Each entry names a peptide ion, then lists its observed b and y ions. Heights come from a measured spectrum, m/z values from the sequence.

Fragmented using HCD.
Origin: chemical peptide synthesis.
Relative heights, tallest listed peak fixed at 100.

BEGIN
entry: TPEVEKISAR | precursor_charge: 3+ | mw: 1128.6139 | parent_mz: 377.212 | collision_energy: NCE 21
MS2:
mz:167.098, height:1, label:y3²⁺
mz:175.119, height:1, label:y1
mz:199.108, height:9, label:b2
mz:223.640, height:7, label:y4²⁺
mz:246.156, height:3, label:y2
mz:287.687, height:4, label:y5²⁺
mz:328.150, height:2, label:b3
mz:333.188, height:30, label:y3
mz:342.682, height:1, label:b6²⁺
mz:352.208, height:3, label:y6²⁺
mz:399.224, height:3, label:b7²⁺
mz:401.743, height:13, label:y7²⁺
mz:427.219, height:3, label:b4
mz:442.740, height:1, label:b8²⁺
mz:446.272, height:13, label:y4
mz:466.264, height:42, label:y8²⁺
mz:514.790, height:100, label:y9²⁺
mz:556.261, height:4, label:b5
mz:574.367, height:3, label:y5
mz:684.356, height:4, label:b6
mz:703.410, height:3, label:y6
mz:802.478, height:2, label:y7
mz:931.521, height:1, label:y8
END

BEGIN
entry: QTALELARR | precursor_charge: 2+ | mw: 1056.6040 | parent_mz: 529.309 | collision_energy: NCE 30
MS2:
mz:175.119, height:100, label:y1
mz:230.114, height:32, label:b2
mz:258.174, height:12, label:y4²⁺
mz:301.151, height:19, label:b3
mz:322.696, height:2, label:y5²⁺
mz:331.220, height:2, label:y2
mz:379.238, height:4, label:y6²⁺
mz:402.257, height:11, label:y3
mz:414.235, height:2, label:b4
mz:414.756, height:17, label:y7²⁺
mz:442.253, height:7, label:b8²⁺
mz:465.280, height:22, label:y8²⁺
mz:515.341, height:35, label:y4
mz:543.277, height:6, label:b5
mz:644.384, height:17, label:y5
mz:757.468, height:15, label:y6
mz:828.505, height:25, label:y7
mz:883.500, height:40, label:b8
mz:929.553, height:7, label:y8
END

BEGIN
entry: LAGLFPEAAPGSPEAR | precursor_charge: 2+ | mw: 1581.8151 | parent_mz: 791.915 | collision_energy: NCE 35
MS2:
mz:175.119, height:20, label:y1
mz:185.128, height:12, label:b2
mz:242.150, height:52, label:b3
mz:246.156, height:9, label:y2
mz:355.234, height:9, label:b4
mz:472.251, height:8, label:y4
mz:502.302, height:4, label:b5
mz:541.267, height:7, label:y11²⁺
mz:614.801, height:3, label:y12²⁺
mz:616.305, height:3, label:y6
mz:713.358, height:49, label:y7
mz:735.373, height:3, label:y15²⁺
mz:784.395, height:16, label:y8
mz:855.432, height:21, label:y9
mz:984.474, height:11, label:y10
mz:1024.546, height:4, label:b11
mz:1081.527, height:100, label:y11
mz:1228.596, height:16, label:y12
END

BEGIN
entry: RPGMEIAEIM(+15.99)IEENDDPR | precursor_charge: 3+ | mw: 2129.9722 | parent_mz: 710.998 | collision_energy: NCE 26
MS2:
mz:175.119, height:3, label:y1
mz:272.172, height:100, label:y2
mz:378.197, height:3, label:b7²⁺
mz:387.199, height:7, label:y3
mz:437.680, height:2, label:y7²⁺
mz:442.718, height:23, label:b8²⁺
mz:494.223, height:3, label:y8²⁺
mz:499.260, height:25, label:b9²⁺
mz:502.226, height:7, label:y4
mz:567.740, height:12, label:y9²⁺
mz:571.266, height:3, label:b5
mz:572.778, height:65, label:b10²⁺
mz:616.269, height:16, label:y5
mz:624.282, height:8, label:y10²⁺
mz:629.320, height:14, label:b11²⁺
mz:684.350, height:16, label:b6
mz:693.841, height:10, label:b12²⁺
mz:745.311, height:38, label:y6
mz:755.387, height:16, label:b7
mz:874.354, height:57, label:y7
mz:884.429, height:63, label:b8
mz:987.438, height:44, label:y8
mz:997.514, height:37, label:b9
mz:1134.473, height:20, label:y9
mz:1144.549, height:29, label:b10
mz:1257.633, height:7, label:b11
mz:1386.676, height:3, label:b12
END

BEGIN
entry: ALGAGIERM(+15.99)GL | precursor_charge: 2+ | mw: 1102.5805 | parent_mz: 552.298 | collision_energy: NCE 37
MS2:
mz:132.102, height:4, label:y1
mz:185.128, height:73, label:b2
mz:189.123, height:4, label:y2
mz:242.150, height:84, label:b3
mz:313.187, height:5, label:b4
mz:336.159, height:4, label:y3
mz:367.697, height:4, label:y6²⁺
mz:370.208, height:5, label:b5
mz:396.208, height:3, label:y7²⁺
mz:431.726, height:3, label:y8²⁺
mz:460.237, height:1, label:y9²⁺
mz:492.260, height:17, label:y4
mz:621.302, height:62, label:y5
mz:734.387, height:17, label:y6
mz:768.436, height:3, label:b8
mz:791.408, height:79, label:y7
mz:862.445, height:19, label:y8
mz:919.467, height:100, label:y9
mz:1032.551, height:2, label:y10
END